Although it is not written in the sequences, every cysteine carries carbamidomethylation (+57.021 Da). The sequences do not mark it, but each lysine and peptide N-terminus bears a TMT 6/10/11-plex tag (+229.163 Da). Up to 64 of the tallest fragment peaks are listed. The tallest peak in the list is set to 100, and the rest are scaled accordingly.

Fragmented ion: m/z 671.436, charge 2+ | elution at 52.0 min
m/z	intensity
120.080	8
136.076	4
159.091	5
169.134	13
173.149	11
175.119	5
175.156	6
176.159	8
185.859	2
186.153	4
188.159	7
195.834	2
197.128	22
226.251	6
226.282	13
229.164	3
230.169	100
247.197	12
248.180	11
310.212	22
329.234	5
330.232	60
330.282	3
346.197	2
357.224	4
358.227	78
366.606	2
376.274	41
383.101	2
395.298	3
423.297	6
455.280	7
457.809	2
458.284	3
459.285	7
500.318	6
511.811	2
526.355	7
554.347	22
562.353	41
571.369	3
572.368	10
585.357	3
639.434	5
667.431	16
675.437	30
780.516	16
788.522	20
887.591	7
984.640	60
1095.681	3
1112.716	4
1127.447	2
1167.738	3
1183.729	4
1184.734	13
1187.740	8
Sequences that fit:
#1 QPVILWK: 99%
Modifications: only the fixed ones | Formula: C60[13C]8H110N12[15N]2O13 | Explained intensity: 75% | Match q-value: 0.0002 | Taxon: Homo sapiens | Precursor neutral mass: 1340.857 Da | Order not fixed by the main ion series: none
Assigned peaks:
* 376.274 = y1 +K
* 562.353 = y2 +W
* 675.437 = y3 +L
* 788.522 = y4 +I
* 887.591 = y5 +V
* 984.640 = y6 +P
* 358.227 = b1 +Q
* 455.280 = b2 +P
* 554.347 = b3 +V
* 667.431 = b4 +I
* 780.516 = b5 +L
* 330.232 = a1
* 526.355 = a3
* 639.434 = a4
* 169.134 = int(PV-28)
* 197.128 = int(PV)
* 310.212 = int(PVI)
* 423.297 = int(PVIL)
* 159.091 = W immonium
* 230.169 = whole tag

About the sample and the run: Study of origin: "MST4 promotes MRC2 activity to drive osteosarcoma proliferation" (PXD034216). Origin (species): Homo sapiens. Sample details: strain: SaOS-2; material: osteosarcoma cells; tmt mix: MST4 overexpression and empty vector control, three replicates each. Protease: trypsin. Recorded with HCD fragmentation (instrument: Orbitrap Fusion).